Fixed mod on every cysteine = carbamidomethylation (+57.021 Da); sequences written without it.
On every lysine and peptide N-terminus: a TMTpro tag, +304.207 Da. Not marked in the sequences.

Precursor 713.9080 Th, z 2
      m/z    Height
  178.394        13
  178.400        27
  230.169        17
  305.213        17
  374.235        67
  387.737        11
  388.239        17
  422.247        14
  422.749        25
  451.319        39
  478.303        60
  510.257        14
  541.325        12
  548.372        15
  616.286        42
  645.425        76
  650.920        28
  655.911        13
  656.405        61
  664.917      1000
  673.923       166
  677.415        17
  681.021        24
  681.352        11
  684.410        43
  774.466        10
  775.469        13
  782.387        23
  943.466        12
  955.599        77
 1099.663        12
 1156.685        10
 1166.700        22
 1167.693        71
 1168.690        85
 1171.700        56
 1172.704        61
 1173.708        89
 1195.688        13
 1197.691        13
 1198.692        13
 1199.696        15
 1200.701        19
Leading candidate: S[Phospho]PGRPPK
Match probability: 0.95
Mods: phosphorylation on S1
Elemental formula: C48[13C]14H106N13[15N]4O18P
Matched intensity: 55%
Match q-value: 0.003
Source protein: Delta(14)-sterol reductase LBR (LBR, Q14739)
Position in protein: 86-92
Taxon: Homo sapiens
Observed mass: 1425.801 Da
Order taken from the database: P2-R4
Peak labels: 305.213 intact tag, 451.319 y1, 478.303 y6^2, 548.372 y2, 645.425 y3, 664.917 prec-98^2, 684.410 b4-98, 782.387 b4, 955.599 y6

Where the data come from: Sample organism: Homo sapiens. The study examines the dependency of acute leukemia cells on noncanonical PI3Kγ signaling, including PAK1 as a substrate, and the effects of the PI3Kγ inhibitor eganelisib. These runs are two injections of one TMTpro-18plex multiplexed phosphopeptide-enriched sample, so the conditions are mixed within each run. Conditions of this sample: extract: phosphopeptide enrichment (Fe-NTA). The sample was digested using trypsin. Instrument and fragmentation method: Orbitrap Fusion Lumos, HCD.